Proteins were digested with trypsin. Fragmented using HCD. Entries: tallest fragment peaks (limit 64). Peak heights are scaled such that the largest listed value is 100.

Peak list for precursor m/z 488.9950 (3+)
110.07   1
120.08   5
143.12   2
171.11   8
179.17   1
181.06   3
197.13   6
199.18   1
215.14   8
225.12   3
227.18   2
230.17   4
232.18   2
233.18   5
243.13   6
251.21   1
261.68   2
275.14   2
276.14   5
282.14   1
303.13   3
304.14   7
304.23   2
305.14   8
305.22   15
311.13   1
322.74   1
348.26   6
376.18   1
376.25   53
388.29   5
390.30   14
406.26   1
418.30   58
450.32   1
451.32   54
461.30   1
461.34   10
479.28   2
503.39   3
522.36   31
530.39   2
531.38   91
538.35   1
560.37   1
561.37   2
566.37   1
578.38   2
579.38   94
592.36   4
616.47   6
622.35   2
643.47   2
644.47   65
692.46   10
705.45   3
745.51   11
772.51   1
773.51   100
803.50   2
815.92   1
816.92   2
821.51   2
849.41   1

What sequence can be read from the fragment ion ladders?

The precursor's neutral mass is 1463.963 Da, given m/z 488.9950 and charge 3+.

y ions in order from the C-terminus, measured from water plus a proton (19.018):
y1 451.32: +432.30 = K(+304.21)
y2 522.36: +71.04 = A
y3 579.38: +57.02 = G
y4 692.46: +113.08 = L/I
y5 821.51: +129.05 = E
Remaining mass between the last y ion and MH+: 643.46 = a stretch that the mass alone does not identify

Stepping through the b ions from the N-terminus, beginning from a proton (1.007):
b1 418.30: +417.29 = L/I with the terminal +304.21
b2 531.38: +113.08 = L/I
b3 644.47: +113.09 = L/I
b4 773.51: +129.04 = E

The peptide [+304.2071]-ILLEIGAK[+304.2071] is the match, with a theoretical mass of 1463.957 Da. These steps cannot tell L from I.

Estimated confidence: almost certain, 99%
Labelled peaks:
  451.32 y1
  522.36 y2
  261.68 y2^2
  579.38 y3
  692.46 y4
  821.51 y5
  418.30 b1
  531.38 b2
  644.47 b3
  773.51 b4
  561.37 y3-18
  803.50 y5-18
  390.30 a1
  503.39 a2
  616.47 a3
  745.51 a4
  143.12 internal IG-28
  171.11 internal IG
  199.18 internal LL-28
  215.14 internal LE-28
  225.12 internal LE-18
  227.18 internal LL
  243.13 internal LE
  305.22 tag ion